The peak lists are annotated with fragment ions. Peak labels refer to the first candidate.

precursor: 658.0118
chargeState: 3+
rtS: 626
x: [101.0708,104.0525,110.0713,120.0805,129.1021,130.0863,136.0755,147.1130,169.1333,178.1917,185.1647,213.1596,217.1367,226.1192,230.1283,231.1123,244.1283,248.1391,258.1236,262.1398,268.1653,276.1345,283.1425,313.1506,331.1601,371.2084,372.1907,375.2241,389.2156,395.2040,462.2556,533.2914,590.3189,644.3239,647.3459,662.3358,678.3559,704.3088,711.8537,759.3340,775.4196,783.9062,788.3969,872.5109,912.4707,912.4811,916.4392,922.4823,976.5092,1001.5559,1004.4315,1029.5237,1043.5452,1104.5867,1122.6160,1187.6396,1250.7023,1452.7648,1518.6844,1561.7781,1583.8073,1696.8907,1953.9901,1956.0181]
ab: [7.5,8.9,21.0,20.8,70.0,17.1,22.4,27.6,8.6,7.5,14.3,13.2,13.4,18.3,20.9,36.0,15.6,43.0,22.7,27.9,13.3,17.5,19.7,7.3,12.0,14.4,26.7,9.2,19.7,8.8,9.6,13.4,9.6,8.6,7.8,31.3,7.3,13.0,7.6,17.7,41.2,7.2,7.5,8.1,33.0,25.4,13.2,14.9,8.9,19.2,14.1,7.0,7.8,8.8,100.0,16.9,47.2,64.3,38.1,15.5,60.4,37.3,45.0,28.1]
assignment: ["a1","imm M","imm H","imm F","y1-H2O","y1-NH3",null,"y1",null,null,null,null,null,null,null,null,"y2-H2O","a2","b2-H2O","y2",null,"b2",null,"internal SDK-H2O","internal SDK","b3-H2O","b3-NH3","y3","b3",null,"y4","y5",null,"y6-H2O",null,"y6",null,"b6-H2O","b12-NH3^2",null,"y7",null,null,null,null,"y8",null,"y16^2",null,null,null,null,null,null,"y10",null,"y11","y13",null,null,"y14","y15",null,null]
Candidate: QFLMSDKPLHLEASLDK [99%]
Bonds covered: 14 of 16
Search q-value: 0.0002

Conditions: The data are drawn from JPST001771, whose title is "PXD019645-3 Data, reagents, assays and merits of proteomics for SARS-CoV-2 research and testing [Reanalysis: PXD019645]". The protease used was trypsin. MS/MS acquired on Orbitrap Fusion Lumos.